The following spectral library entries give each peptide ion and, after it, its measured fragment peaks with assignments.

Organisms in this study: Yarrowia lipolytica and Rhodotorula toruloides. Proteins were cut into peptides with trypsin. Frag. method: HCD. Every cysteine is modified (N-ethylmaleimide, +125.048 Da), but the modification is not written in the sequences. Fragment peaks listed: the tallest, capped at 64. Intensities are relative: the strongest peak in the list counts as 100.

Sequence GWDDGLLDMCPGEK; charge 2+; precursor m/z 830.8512
120.0800	20	?
130.0642	20	?
132.0802	30	?
134.1076	15	?
136.0750	25	?
141.7317	14	?
178.3116	56	?
178.3304	44	?
187.0862	22	?
201.1221	17	?
202.7327	15	?
216.1127	46	a2
218.9309	18	?
244.1070	55	b2
268.1654	18	?
300.5314	19	?
332.1364	19	?
359.1419	20	b3
401.1688	21	DDGL internal
430.2302	73	y4
440.1760	19	?
658.2950	27	y5
789.3291	39	y6
812.3822	55	?
904.3567	74	y7
1017.4381	100	y8
1130.5333	27	y9
1302.5679	62	y11
1417.5913	64	y12
Posterior probability: 0.99

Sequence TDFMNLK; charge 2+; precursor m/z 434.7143
110.0702	2	?
120.0796	24	immonium F
127.0494	3	?
129.0646	16	?
129.1010	7	y1-H2O
130.0849	4	y1-NH3
132.6878	1	?
136.0745	3	?
145.0600	3	?
145.0957	9	?
147.1115	10	y1
171.0611	3	?
171.0751	36	?
173.0546	3	?
175.1174	6	?
178.3252	6	?
189.0857	36	a2
199.0706	4	b2-H2O
200.1381	4	NL-CO internal
217.0603	3	?
217.0804	39	b2
220.8922	2	?
227.1533	2	?
228.1328	3	NL internal
235.1064	6	DF-CO internal
246.0893	7	MN internal
251.1195	5	FM-CO internal
260.1952	11	y2
263.1012	5	DF internal
279.1143	6	FM internal
326.6764	6	y5(2+)
346.1404	2	b3-H2O
357.2128	6	y3-NH3
359.1763	4	?
364.1487	4	b3
374.2386	24	y3
390.6562	3	?
393.1580	20	FMN internal
394.1410	3	DFM internal
401.1825	2	?
418.2197	3	?
425.7128	2	precursor-H2O(2+)
452.2211	3	?
472.2509	4	?
478.2472	5	?
505.2787	33	y4
506.2389	4	FMNL internal
508.1816	3	DFMN internal
523.2612	9	?
546.2864	3	?
642.3502	6	?
652.3471	100	y5
724.2726	3	?
749.3668	6	y6-H2O
767.3736	51	y6
769.3268	3	?
Posterior probability: 0.99

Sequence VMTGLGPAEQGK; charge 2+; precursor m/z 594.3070
120.0798	13	?
129.1012	6	y1-H2O
155.1169	38	?
178.3112	6	?
178.3289	5	?
198.0875	7	?
199.0706	7	?
203.1203	70	a2
204.1330	8	y2
216.0965	15	?
231.1151	32	b2
233.0942	7	MT internal
235.1068	15	?
244.0920	6	?
263.1012	9	?
272.1588	7	TGL internal
290.1171	4	MTG internal
314.0992	8	?
315.1007	9	?
315.1664	7	y6(2+)
329.1816	4	TGLG internal
331.1242	15	?
332.1917	11	y3
371.1764	5	b4-H2O
371.2238	5	?
375.2046	4	?
378.1270	4	?
379.1317	8	?
400.2190	5	y8(2+)
403.1951	5	?
405.1916	7	?
456.2618	4	?
461.2387	6	y4
470.2466	14	y10-H2O(2+)
474.2709	5	a5
479.2512	11	y10(2+)
483.2212	4	PAEQG internal
484.2595	5	b5-H2O
502.2710	5	b5
506.7065	5	?
507.1876	4	?
527.2477	4	?
529.7059	10	?
535.7686	13	y11-H2O(2+)
536.2435	11	?
541.2763	4	b6-H2O
549.1975	5	?
559.1863	9	?
559.2844	4	b6
576.2133	12	?
577.1959	12	?
584.7529	14	?
585.2987	12	precursor-H2O(2+)
629.3238	49	y6
686.3455	100	y7
711.3494	7	?
747.8801	4	?
763.4128	4	?
783.3923	5	?
799.4274	19	y8
856.4513	44	y9
939.4749	6	y10-H2O
957.4976	97	y10
1088.5367	7	y11
Posterior probability: 0.99

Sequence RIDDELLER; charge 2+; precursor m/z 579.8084
110.0704	2	?
120.0795	4	?
129.1015	2	?
136.0749	2	?
147.1116	4	?
157.1323	55	?
158.0913	2	y1-NH3
159.0750	4	?
175.1176	26	y1
178.3214	4	?
185.1271	19	?
187.0700	9	?
191.0835	5	?
204.1325	5	?
242.1485	6	?
258.1067	4	?
269.1241	3	?
287.1342	3	y2-NH3
300.1540	2	?
304.1599	11	y2
315.1297	3	?
319.1598	10	?
343.1976	3	?
359.2040	2	?
371.1907	4	?
376.1485	5	?
377.1819	2	?
385.2151	11	b3
394.2170	3	?
417.2442	14	y3
433.1703	2	?
470.2388	2	?
482.2225	6	?
500.2439	15	b4
530.3277	19	y4
543.7892	5	?
548.7822	7	?
550.2787	2	?
561.2692	6	?
562.3005	3	?
570.8005	3	precursor-H2O(2+)
571.2948	29	precursor-NH3(2+)
629.2884	5	b5
641.3585	3	y5-H2O
659.3698	34	y5
741.3848	2	?
742.3704	7	b6
770.4044	6	?
774.3965	8	y6
787.4288	30	?
855.4565	8	b7
889.4223	4	y7
916.4693	9	?
939.4664	5	?
955.4875	2	?
956.4833	7	?
973.2609	2	?
973.4918	100	?
973.7269	3	?
984.4991	10	b8
985.4850	2	y8-NH3
1002.5097	7	y8
1086.5680	2	?
1099.5520	5	?
Posterior probability: 0.99

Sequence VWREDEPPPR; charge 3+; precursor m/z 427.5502
110.0704	47	?
119.9141	5	?
120.0800	6	?
127.0850	6	?
129.1014	13	?
130.0859	6	?
136.0746	21	?
147.1118	7	?
147.6508	5	?
147.6646	5	?
175.1179	17	y1
178.3197	27	?
185.1148	6	y3(2+)
187.0865	7	?
194.6468	5	?
197.8565	6	?
207.8013	6	?
226.6348	6	?
233.6409	30	y4(2+)
258.1613	7	a2
272.1708	9	y2
334.3587	6	?
369.2238	46	y3
401.1776	8	RED internal
421.2124	21	?
466.2775	58	y4
484.2215	7	?
498.2478	27	y8(2+)
540.7509	9	?
543.2204	11	?
545.3149	9	?
582.2816	23	y9-H2O(2+)
587.2583	24	WRED internal
591.2885	100	y9(2+)
686.3259	26	b5
716.2993	27	?
815.3708	32	b6
Posterior probability: 0.99